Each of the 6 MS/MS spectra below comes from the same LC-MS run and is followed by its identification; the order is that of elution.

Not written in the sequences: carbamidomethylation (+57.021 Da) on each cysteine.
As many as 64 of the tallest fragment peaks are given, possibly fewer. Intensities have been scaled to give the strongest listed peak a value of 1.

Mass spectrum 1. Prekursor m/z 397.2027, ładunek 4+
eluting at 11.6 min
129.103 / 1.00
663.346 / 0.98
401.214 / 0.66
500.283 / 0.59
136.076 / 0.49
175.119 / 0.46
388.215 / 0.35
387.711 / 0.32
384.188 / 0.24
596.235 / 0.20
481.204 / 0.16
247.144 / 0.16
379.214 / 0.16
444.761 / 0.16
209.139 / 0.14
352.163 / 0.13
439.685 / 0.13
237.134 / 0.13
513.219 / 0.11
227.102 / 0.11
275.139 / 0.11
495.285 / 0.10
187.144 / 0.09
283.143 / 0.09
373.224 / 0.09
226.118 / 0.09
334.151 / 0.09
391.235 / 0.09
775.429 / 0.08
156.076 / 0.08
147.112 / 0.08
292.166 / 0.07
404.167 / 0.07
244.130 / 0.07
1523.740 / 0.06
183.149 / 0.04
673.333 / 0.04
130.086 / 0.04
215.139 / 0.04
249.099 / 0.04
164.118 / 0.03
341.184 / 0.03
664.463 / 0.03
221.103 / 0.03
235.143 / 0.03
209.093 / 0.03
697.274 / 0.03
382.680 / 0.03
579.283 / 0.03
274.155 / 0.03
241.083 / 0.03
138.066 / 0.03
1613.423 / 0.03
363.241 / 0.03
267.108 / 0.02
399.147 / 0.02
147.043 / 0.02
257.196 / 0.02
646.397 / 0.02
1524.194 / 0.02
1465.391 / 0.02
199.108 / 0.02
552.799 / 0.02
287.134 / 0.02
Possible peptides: {"HVDEDTIEENKKK as its M+1 isotope": 0.99}
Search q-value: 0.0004
Protein's organism: Dictyostelium discoideum
Peaks accounted for:
129.103 / 1.00 "y1-H2O"
663.346 / 0.98 "none"
401.214 / 0.66 "none"
500.283 / 0.59 "ENKK internal"
136.076 / 0.49 "none"
175.119 / 0.46 "none"
388.215 / 0.35 "y6^2"
387.711 / 0.32 "none"
384.188 / 0.24 "none"
596.235 / 0.20 "b5"
481.204 / 0.16 "b4"
247.144 / 0.16 "none"
379.214 / 0.16 "y6-H2O^2"
444.761 / 0.16 "y7^2"
209.139 / 0.14 "a2"
352.163 / 0.13 "b3"
439.685 / 0.13 "none"
237.134 / 0.13 "b2"
513.219 / 0.11 "none"
227.102 / 0.11 "none"
275.139 / 0.11 "none"
495.285 / 0.10 "y8^2"
187.144 / 0.09 "none"
283.143 / 0.09 "none"
373.224 / 0.09 "none"
226.118 / 0.09 "none"
334.151 / 0.09 "b3-H2O"
391.235 / 0.09 "none"
775.429 / 0.08 "y6"
156.076 / 0.08 "none"
147.112 / 0.08 "y1"
292.166 / 0.07 "none"
404.167 / 0.07 "none"
244.130 / 0.07 "none"
1523.740 / 0.06 "none"
183.149 / 0.04 "none"
673.333 / 0.04 "none"
130.086 / 0.04 "y1-NH3"
215.139 / 0.04 "none"
249.099 / 0.04 "none"
164.118 / 0.03 "none"
341.184 / 0.03 "none"
664.463 / 0.03 "none"
221.103 / 0.03 "none"
235.143 / 0.03 "none"
209.093 / 0.03 "none"
697.274 / 0.03 "b6"
382.680 / 0.03 "none"
579.283 / 0.03 "none"
274.155 / 0.03 "none"
241.083 / 0.03 "none"
138.066 / 0.03 "none"
1613.423 / 0.03 "none"
363.241 / 0.03 "none"
267.108 / 0.02 "none"
399.147 / 0.02 "none"
147.043 / 0.02 "none"
257.196 / 0.02 "y2-H2O"
646.397 / 0.02 "y5"
1524.194 / 0.02 "none"
1465.391 / 0.02 "none"
199.108 / 0.02 "none"
552.799 / 0.02 "y9^2"
287.134 / 0.02 "none"

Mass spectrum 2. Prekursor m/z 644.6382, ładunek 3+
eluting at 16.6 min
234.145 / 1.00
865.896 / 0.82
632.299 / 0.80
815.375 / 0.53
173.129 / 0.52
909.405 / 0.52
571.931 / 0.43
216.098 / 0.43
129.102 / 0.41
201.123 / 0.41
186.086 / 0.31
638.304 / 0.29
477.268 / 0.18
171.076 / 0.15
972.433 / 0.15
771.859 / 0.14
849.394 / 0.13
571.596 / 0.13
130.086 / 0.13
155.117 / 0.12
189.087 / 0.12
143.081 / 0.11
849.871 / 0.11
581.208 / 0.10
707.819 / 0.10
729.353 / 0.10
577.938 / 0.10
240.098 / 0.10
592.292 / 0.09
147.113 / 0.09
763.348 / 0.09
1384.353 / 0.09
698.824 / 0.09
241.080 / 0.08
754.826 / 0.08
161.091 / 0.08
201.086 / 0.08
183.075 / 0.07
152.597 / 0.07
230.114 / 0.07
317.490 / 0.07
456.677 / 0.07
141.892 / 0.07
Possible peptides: {"LSTSQEALENEHDKDSK as its M+1 isotope": 0.99}
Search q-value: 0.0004
Protein's organism: Dictyostelium discoideum
Peaks accounted for:
234.145 / 1.00 "y2"
865.896 / 0.82 "y15^2"
632.299 / 0.80 "none"
815.375 / 0.53 "y14^2"
173.129 / 0.52 "a2"
909.405 / 0.52 "y16^2"
571.931 / 0.43 "none"
216.098 / 0.43 "SQ internal"
129.102 / 0.41 "y1-H2O"
201.123 / 0.41 "b2"
186.086 / 0.31 "none"
638.304 / 0.29 "precursor-H2O^3"
477.268 / 0.18 "y4"
171.076 / 0.15 "ST-H2O internal"
972.433 / 0.15 "y8"
771.859 / 0.14 "y13^2"
849.394 / 0.13 "b15^2"
571.596 / 0.13 "none"
130.086 / 0.13 "y1-NH3"
155.117 / 0.12 "none"
189.087 / 0.12 "ST internal"
143.081 / 0.11 "none"
849.871 / 0.11 "none"
581.208 / 0.10 "none"
707.819 / 0.10 "y12^2"
729.353 / 0.10 "y6"
577.938 / 0.10 "none"
240.098 / 0.10 "none"
592.292 / 0.09 "y5"
147.113 / 0.09 "y1"
763.348 / 0.09 "y13-NH3^2"
1384.353 / 0.09 "none"
698.824 / 0.09 "y12-H2O^2"
241.080 / 0.08 "none"
754.826 / 0.08 "none"
161.091 / 0.08 "ST-CO internal"
201.086 / 0.08 "EA internal"
183.075 / 0.07 "EA-H2O internal"
152.597 / 0.07 "none"
230.114 / 0.07 "none"
317.490 / 0.07 "none"
456.677 / 0.07 "none"
141.892 / 0.07 "none"

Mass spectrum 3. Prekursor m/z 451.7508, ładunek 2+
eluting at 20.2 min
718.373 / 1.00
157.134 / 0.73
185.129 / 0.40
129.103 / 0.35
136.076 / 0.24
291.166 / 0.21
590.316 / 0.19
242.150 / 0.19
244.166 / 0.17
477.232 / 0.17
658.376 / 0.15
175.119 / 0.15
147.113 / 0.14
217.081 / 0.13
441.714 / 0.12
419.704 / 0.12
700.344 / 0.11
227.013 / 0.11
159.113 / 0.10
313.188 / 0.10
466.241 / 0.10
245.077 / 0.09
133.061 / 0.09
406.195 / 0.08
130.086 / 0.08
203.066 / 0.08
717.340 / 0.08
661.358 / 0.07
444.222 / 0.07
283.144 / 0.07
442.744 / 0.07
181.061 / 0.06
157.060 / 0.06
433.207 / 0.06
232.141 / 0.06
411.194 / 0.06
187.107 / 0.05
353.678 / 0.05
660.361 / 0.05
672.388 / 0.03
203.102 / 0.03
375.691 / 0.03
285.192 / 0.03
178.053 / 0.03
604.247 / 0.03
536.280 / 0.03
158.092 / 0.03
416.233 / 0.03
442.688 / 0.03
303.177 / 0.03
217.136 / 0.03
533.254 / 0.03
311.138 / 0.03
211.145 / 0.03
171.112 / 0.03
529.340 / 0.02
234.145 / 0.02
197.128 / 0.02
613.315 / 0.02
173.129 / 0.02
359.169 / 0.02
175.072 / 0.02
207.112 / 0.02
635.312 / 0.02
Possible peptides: {"ALGAIADGSK": 0.99}
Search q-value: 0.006
Protein's organism: Dictyostelium discoideum
Termini: one end was not made by the enzyme
Peaks accounted for:
718.373 / 1.00 "y8"
157.134 / 0.73 "a2"
185.129 / 0.40 "b2"
129.103 / 0.35 "y1-H2O"
136.076 / 0.24 "none"
291.166 / 0.21 "y3"
590.316 / 0.19 "y6"
242.150 / 0.19 "b3"
244.166 / 0.17 "none"
477.232 / 0.17 "y5"
658.376 / 0.15 "none"
175.119 / 0.15 "none"
147.113 / 0.14 "y1"
217.081 / 0.13 "none"
441.714 / 0.12 "none"
419.704 / 0.12 "none"
700.344 / 0.11 "none"
227.013 / 0.11 "none"
159.113 / 0.10 "none"
313.188 / 0.10 "b4"
466.241 / 0.10 "none"
245.077 / 0.09 "none"
133.061 / 0.09 "none"
406.195 / 0.08 "y4"
130.086 / 0.08 "y1-NH3"
203.066 / 0.08 "none"
717.340 / 0.08 "none"
661.358 / 0.07 "y7"
444.222 / 0.07 "none"
283.144 / 0.07 "none"
442.744 / 0.07 "precursor-H2O^2"
181.061 / 0.06 "none"
157.060 / 0.06 "none"
433.207 / 0.06 "none"
232.141 / 0.06 "none"
411.194 / 0.06 "none"
187.107 / 0.05 "none"
353.678 / 0.05 "none"
660.361 / 0.05 "none"
672.388 / 0.03 "none"
203.102 / 0.03 "none"
375.691 / 0.03 "none"
285.192 / 0.03 "a4"
178.053 / 0.03 "none"
604.247 / 0.03 "none"
536.280 / 0.03 "none"
158.092 / 0.03 "none"
416.233 / 0.03 "y9^2"
442.688 / 0.03 "none"
303.177 / 0.03 "none"
217.136 / 0.03 "none"
533.254 / 0.03 "none"
311.138 / 0.03 "none"
211.145 / 0.03 "none"
171.112 / 0.03 "LG internal"
529.340 / 0.02 "none"
234.145 / 0.02 "y2"
197.128 / 0.02 "none"
613.315 / 0.02 "none"
173.129 / 0.02 "none"
359.169 / 0.02 "none"
175.072 / 0.02 "none"
207.112 / 0.02 "none"
635.312 / 0.02 "none"

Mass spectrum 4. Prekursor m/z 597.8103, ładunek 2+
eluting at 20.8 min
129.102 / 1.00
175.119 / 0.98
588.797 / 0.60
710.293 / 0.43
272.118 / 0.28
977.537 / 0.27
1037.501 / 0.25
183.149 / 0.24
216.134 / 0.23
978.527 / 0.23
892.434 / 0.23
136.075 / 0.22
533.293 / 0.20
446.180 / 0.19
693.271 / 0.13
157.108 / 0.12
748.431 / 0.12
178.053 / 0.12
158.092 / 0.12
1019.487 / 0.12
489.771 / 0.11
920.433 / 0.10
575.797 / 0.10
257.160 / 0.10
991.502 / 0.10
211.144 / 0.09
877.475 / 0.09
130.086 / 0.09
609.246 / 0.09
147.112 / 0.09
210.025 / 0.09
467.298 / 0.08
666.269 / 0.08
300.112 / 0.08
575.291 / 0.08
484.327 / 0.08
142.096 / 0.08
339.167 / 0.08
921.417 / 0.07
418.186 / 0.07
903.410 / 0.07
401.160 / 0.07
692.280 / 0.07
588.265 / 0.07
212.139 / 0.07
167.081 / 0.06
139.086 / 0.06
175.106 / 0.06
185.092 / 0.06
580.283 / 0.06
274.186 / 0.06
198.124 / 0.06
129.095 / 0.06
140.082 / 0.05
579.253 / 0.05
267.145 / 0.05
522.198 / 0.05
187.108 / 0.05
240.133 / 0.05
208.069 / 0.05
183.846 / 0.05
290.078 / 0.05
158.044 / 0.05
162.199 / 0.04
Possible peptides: {"RCEYTPIVR as its M+1 isotope": 0.99}
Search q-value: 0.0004
Protein's organism: Dictyostelium discoideum
Peaks accounted for:
129.102 / 1.00 "none"
175.119 / 0.98 "y1"
588.797 / 0.60 "precursor-NH3^2"
710.293 / 0.43 "b5"
272.118 / 0.28 "none"
977.537 / 0.27 "none"
1037.501 / 0.25 "y8"
183.149 / 0.24 "PI-CO internal"
216.134 / 0.23 "none"
978.527 / 0.23 "none"
892.434 / 0.23 "a7"
136.075 / 0.22 "imm. Y"
533.293 / 0.20 "none"
446.180 / 0.19 "b3"
693.271 / 0.13 "b5-NH3"
157.108 / 0.12 "y1-H2O"
748.431 / 0.12 "y6"
178.053 / 0.12 "none"
158.092 / 0.12 "y1-NH3"
1019.487 / 0.12 "b8"
489.771 / 0.11 "none"
920.433 / 0.10 "b7"
575.797 / 0.10 "none"
257.160 / 0.10 "y2-NH3"
991.502 / 0.10 "a8"
211.144 / 0.09 "PI internal"
877.475 / 0.09 "y7"
130.086 / 0.09 "none"
609.246 / 0.09 "b4"
147.112 / 0.09 "none"
210.025 / 0.09 "none"
467.298 / 0.08 "y4-NH3"
666.269 / 0.08 "none"
300.112 / 0.08 "b2-NH3"
575.291 / 0.08 "none"
484.327 / 0.08 "y4"
142.096 / 0.08 "none"
339.167 / 0.08 "none"
921.417 / 0.07 "none"
418.186 / 0.07 "a3"
903.410 / 0.07 "b7-NH3"
401.160 / 0.07 "none"
692.280 / 0.07 "b5-H2O"
588.265 / 0.07 "none"
212.139 / 0.07 "none"
167.081 / 0.06 "none"
139.086 / 0.06 "none"
175.106 / 0.06 "none"
185.092 / 0.06 "none"
580.283 / 0.06 "none"
274.186 / 0.06 "y2"
198.124 / 0.06 "none"
129.095 / 0.06 "none"
140.082 / 0.05 "none"
579.253 / 0.05 "none"
267.145 / 0.05 "none"
522.198 / 0.05 "none"
187.108 / 0.05 "none"
240.133 / 0.05 "none"
208.069 / 0.05 "none"
183.846 / 0.05 "none"
290.078 / 0.05 "CE internal"
158.044 / 0.05 "none"
162.199 / 0.04 "none"

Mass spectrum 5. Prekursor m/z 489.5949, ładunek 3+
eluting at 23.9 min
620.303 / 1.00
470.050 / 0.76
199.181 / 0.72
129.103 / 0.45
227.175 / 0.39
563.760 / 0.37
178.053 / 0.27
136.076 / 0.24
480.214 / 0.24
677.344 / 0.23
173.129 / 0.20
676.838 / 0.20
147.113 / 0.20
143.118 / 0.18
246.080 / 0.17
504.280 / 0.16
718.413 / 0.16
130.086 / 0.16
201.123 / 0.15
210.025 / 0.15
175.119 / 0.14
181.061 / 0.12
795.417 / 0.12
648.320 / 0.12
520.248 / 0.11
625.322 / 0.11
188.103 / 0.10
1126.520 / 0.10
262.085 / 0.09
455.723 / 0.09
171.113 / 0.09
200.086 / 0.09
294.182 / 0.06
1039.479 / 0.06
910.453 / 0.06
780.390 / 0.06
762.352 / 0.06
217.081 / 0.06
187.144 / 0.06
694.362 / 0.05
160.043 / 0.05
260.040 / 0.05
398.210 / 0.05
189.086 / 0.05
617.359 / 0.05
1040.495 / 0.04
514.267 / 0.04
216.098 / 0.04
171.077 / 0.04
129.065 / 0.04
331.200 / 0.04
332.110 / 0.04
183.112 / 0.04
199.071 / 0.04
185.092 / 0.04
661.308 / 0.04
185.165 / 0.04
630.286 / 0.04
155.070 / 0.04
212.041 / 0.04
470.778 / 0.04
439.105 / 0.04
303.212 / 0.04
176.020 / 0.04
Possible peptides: {"ILLSEDTNNYRK as its M+1 isotope": 0.99}
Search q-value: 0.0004
Protein's organism: Dictyostelium discoideum
Peaks accounted for:
620.303 / 1.00 "y10^2"
470.050 / 0.76 "none"
199.181 / 0.72 "a2"
129.103 / 0.45 "y1-H2O"
227.175 / 0.39 "b2"
563.760 / 0.37 "y9^2"
178.053 / 0.27 "none"
136.076 / 0.24 "imm. Y"
480.214 / 0.24 "none"
677.344 / 0.23 "y5-NH3"
173.129 / 0.20 "LS-CO internal"
676.838 / 0.20 "y11^2"
147.113 / 0.20 "y1"
143.118 / 0.18 "none"
246.080 / 0.17 "none"
504.280 / 0.16 "none"
718.413 / 0.16 "none"
130.086 / 0.16 "y1-NH3"
201.123 / 0.15 "LS internal"
210.025 / 0.15 "none"
175.119 / 0.14 "none"
181.061 / 0.12 "none"
795.417 / 0.12 "y6"
648.320 / 0.12 "none"
520.248 / 0.11 "y8^2"
625.322 / 0.11 "none"
188.103 / 0.10 "TN-CO internal"
1126.520 / 0.10 "y9"
262.085 / 0.09 "none"
455.723 / 0.09 "y7^2"
171.113 / 0.09 "none"
200.086 / 0.09 "none"
294.182 / 0.06 "none"
1039.479 / 0.06 "y8"
910.453 / 0.06 "y7"
780.390 / 0.06 "none"
762.352 / 0.06 "none"
217.081 / 0.06 "SE internal"
187.144 / 0.06 "none"
694.362 / 0.05 "y5"
160.043 / 0.05 "none"
260.040 / 0.05 "none"
398.210 / 0.05 "y6^2"
189.086 / 0.05 "SE-CO internal"
617.359 / 0.05 "none"
1040.495 / 0.04 "none"
514.267 / 0.04 "none"
216.098 / 0.04 "TN internal"
171.077 / 0.04 "none"
129.065 / 0.04 "none"
331.200 / 0.04 "none"
332.110 / 0.04 "SED internal"
183.112 / 0.04 "LS-H2O internal"
199.071 / 0.04 "SE-H2O internal"
185.092 / 0.04 "none"
661.308 / 0.04 "none"
185.165 / 0.04 "none"
630.286 / 0.04 "none"
155.070 / 0.04 "none"
212.041 / 0.04 "none"
470.778 / 0.04 "none"
439.105 / 0.04 "none"
303.212 / 0.04 "y2"
176.020 / 0.04 "none"

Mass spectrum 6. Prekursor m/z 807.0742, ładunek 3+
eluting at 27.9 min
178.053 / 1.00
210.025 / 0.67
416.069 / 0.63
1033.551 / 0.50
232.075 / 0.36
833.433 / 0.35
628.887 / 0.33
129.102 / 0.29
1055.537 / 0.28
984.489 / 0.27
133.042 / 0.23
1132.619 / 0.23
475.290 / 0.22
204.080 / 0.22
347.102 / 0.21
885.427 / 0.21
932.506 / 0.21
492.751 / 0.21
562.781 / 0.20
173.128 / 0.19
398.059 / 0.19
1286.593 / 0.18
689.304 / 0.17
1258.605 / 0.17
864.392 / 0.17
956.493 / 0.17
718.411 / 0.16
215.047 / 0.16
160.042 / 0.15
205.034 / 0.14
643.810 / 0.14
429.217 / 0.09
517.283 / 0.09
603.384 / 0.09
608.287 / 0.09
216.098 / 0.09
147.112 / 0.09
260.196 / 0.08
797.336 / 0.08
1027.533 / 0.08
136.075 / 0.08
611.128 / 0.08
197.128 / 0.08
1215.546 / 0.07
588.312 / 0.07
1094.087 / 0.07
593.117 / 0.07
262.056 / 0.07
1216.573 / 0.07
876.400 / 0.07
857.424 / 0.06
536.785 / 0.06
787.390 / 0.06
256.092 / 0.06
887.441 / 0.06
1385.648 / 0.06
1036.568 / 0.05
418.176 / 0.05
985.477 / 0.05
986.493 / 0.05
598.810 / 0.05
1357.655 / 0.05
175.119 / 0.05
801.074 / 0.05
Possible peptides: {"ACDVSRPVVACAVTVDDKSQLK as its M+1 isotope": 0.99}
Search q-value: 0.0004
Protein's organism: Dictyostelium discoideum
Peaks accounted for:
178.053 / 1.00 "none"
210.025 / 0.67 "none"
416.069 / 0.63 "none"
1033.551 / 0.50 "y9"
232.075 / 0.36 "b2"
833.433 / 0.35 "y7"
628.887 / 0.33 "none"
129.102 / 0.29 "y1-H2O"
1055.537 / 0.28 "b10"
984.489 / 0.27 "b9"
133.042 / 0.23 "imm. C(cam)"
1132.619 / 0.23 "y10"
475.290 / 0.22 "y4"
204.080 / 0.22 "a2"
347.102 / 0.21 "b3"
885.427 / 0.21 "b8"
932.506 / 0.21 "y8"
492.751 / 0.21 "b9^2"
562.781 / 0.20 "none"
173.128 / 0.19 "none"
398.059 / 0.19 "none"
1286.593 / 0.18 "b12"
689.304 / 0.17 "b6"
1258.605 / 0.17 "a12"
864.392 / 0.17 "none"
956.493 / 0.17 "a9"
718.411 / 0.16 "y6"
215.047 / 0.16 "none"
160.042 / 0.15 "none"
205.034 / 0.14 "none"
643.810 / 0.14 "b12^2"
429.217 / 0.09 "none"
517.283 / 0.09 "y9^2"
603.384 / 0.09 "y5"
608.287 / 0.09 "b11^2"
216.098 / 0.09 "SQ internal"
147.112 / 0.09 "y1"
260.196 / 0.08 "y2"
797.336 / 0.08 "none"
1027.533 / 0.08 "a10"
136.075 / 0.08 "none"
611.128 / 0.08 "none"
197.128 / 0.08 "PV internal"
1215.546 / 0.07 "b11"
588.312 / 0.07 "none"
1094.087 / 0.07 "y20^2"
593.117 / 0.07 "none"
262.056 / 0.07 "none"
1216.573 / 0.07 "none"
876.400 / 0.07 "none"
857.424 / 0.06 "none"
536.785 / 0.06 "none"
787.390 / 0.06 "none"
256.092 / 0.06 "none"
887.441 / 0.06 "none"
1385.648 / 0.06 "b13"
1036.568 / 0.05 "y19^2"
418.176 / 0.05 "none"
985.477 / 0.05 "none"
986.493 / 0.05 "none"
598.810 / 0.05 "none"
1357.655 / 0.05 "none"
175.119 / 0.05 "none"
801.074 / 0.05 "precursor-NH3^3"

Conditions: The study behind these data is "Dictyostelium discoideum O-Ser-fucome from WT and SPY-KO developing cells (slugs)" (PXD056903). The sample was taken from Dictyostelium discoideum. Anti-FOS antibody bead immunoprecipitation from CHAPS lysate, elution with methylfucoside in urea, reduction, alkylation, LysC/trypsin digestion, C18 cleanup; nanoLC 75 min gradient, Q Exactive Plus, stepped HCD, top 20. Conditions of this sample: strain: AX3; genotype: wild type; treatment: immunoprecipitation with anti-O-Ser-fucose antibody; extract: anti-FOS immunoprecipitate. Protein cleavage by trypsin. Setup: Q Exactive Plus, HCD.